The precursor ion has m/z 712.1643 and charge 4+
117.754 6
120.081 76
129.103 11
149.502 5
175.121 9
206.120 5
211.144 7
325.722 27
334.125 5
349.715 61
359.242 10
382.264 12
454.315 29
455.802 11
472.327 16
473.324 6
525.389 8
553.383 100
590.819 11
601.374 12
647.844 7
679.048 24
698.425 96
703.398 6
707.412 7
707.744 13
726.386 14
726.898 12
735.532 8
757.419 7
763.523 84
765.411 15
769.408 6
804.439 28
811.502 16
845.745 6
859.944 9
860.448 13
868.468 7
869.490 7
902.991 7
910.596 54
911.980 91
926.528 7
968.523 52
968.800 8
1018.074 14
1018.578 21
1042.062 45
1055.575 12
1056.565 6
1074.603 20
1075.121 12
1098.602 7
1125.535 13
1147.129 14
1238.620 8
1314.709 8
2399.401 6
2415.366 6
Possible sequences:
1. RVVVVPLFLSQGVHMKEDIPEILAR: 0.99
Modifications: none
Molecular formula: C130H217N35O34S
Monoisotopic mass: 2844.6048 Da
Error: +8.2 ppm
Bond coverage: 18 of 24
Neutral mass: 2844.628 Da
Peak assignments:
  175.121 y(1)+
  359.242 y(3)+
  472.327 y(4)+
  601.374 y(5)+
  698.425 y(6)+
  349.715 y(6)++
  811.502 y(7)+
  926.528 y(8)+
  1055.575 y(9)+
  1314.709 y(11)+
  726.386 y(12)++
  804.439 y(14)++
  868.468 y(15)++
  911.980 y(16)++
  968.523 y(17)++
  1042.062 y(18)++
  1098.602 y(19)++
  1147.129 y(20)++
  454.315 b(4)+
  553.383 b(5)+
  325.722 b(6)++
  763.523 b(7)+
  382.264 b(7)++
  910.596 b(8)+
  455.802 b(8)++
  1018.074 b(18)++
  679.048 b(18)+++
  1074.603 b(19)++
  859.944 y(15)-NH3++
  902.991 y(16)-H2O++
  120.081 b(2)-NH3++
  525.389 a(5)+
  735.532 a(7)+
  211.144 PL internal
  860.448 y(15)-NH3++ isotope
  1018.578 b(18)++ isotope

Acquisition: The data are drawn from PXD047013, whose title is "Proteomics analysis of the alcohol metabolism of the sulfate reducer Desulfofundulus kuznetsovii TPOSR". Sample species: Desulfofundulus sp. TPOSR. Recorded for this sample: strain: TPOSR (DSM 110707); genome: GCF_011393055.1; material: cells; treatment: lactate (20 mM) as electron donor; time: mid-exponential phase. Digestion: trypsin. How were the spectra acquired? On Orbitrap Exploris 480, using HCD.